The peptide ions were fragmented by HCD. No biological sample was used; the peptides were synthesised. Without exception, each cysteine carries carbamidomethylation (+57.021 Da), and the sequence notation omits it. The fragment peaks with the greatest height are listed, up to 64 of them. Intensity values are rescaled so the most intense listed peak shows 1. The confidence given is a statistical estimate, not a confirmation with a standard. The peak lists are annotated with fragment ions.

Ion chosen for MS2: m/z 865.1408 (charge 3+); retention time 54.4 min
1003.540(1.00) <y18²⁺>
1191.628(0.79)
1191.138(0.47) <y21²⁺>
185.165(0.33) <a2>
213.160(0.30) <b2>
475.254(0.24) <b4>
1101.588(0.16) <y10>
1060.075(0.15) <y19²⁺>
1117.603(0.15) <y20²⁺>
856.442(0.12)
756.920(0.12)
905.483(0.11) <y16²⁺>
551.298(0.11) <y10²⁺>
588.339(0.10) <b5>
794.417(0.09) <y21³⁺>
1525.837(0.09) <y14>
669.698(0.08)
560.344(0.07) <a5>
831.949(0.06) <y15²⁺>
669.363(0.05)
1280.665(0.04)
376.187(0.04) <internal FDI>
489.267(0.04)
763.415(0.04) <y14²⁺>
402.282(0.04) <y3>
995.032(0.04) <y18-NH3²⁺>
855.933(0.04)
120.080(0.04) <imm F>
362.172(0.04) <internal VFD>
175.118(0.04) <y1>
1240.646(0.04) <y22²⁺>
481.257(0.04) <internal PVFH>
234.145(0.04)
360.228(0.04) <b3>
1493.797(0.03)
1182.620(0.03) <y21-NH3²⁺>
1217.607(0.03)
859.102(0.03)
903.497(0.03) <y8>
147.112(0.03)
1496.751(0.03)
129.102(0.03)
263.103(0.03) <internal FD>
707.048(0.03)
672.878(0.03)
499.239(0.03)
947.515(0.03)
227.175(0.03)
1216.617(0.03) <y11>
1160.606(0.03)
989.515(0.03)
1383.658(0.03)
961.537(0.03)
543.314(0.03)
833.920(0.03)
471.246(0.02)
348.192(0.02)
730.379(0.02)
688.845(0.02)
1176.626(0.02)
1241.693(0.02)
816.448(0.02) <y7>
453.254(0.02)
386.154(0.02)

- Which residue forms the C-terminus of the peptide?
  R, arginine.

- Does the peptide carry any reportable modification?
  Nope.

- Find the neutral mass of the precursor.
  With 1.00728 as the proton mass, (m/z − 1.00728) × 3 = 2592.401 Da.

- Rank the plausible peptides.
    LVFDIPVFHPLVDPTSGELDVKR (99%)